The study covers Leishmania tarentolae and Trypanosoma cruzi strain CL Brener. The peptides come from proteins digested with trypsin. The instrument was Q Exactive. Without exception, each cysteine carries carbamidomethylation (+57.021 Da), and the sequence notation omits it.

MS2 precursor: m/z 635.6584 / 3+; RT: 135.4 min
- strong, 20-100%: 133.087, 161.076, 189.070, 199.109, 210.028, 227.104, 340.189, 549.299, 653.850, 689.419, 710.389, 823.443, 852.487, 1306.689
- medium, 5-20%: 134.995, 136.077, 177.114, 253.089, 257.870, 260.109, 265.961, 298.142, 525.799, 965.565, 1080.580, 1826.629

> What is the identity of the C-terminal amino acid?
R = arginine.

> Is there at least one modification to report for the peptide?
None to report.

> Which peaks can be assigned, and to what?
689.419 [y5], 852.487 [y6 +Y], 965.565 [y7 +L], 1080.580 [y8 +D], 1306.689 [y10 +PE], 653.850 [y10^2+], 710.389 [y11^2+ +I], 823.443 [y13^2+ +PE], 549.299 [y13^3+], 189.070 [b2 +GM], 260.109 [b3 +A], 161.076 [a2], 199.109 [internal-PE-CO], 227.104 [internal-PE], 298.142 [internal-APE], 340.189 [internal-PEI], 136.077 [imm(Y)]

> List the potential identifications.
GMAPEIPEDLYCLIKR - firm, 99%